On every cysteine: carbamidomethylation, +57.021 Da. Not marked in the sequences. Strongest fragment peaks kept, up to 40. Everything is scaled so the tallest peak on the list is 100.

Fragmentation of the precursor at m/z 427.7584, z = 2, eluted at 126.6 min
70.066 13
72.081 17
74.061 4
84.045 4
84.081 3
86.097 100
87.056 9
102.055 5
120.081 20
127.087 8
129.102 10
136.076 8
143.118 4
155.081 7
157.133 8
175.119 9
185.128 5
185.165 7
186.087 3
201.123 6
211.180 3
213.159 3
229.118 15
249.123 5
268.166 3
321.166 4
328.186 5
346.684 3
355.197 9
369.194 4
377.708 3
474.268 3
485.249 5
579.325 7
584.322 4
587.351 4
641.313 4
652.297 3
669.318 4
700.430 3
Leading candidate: GPLLDALR (fairly confident)
Mass error: +0.1 ppm; Share of listed intensity explained: 54%; Neutral mass: 853.502 Da
Fragment matches:
70.066  imm P
86.097  imm L/I
127.087  a2
155.081  b2
157.133  internal-AL-CO
175.119  y1
185.128  internal-AL
201.123  internal-LD-CO
229.118  internal-LD
268.166  b3
474.268  y4
587.351  y5
700.430  y6

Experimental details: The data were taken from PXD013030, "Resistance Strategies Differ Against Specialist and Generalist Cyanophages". Sample details: organism: Synechococcus; treatment: cyanophage infection. Proteins were subjected to digestion with trypsin. MS/MS on Q Exactive, fragmentation by HCD.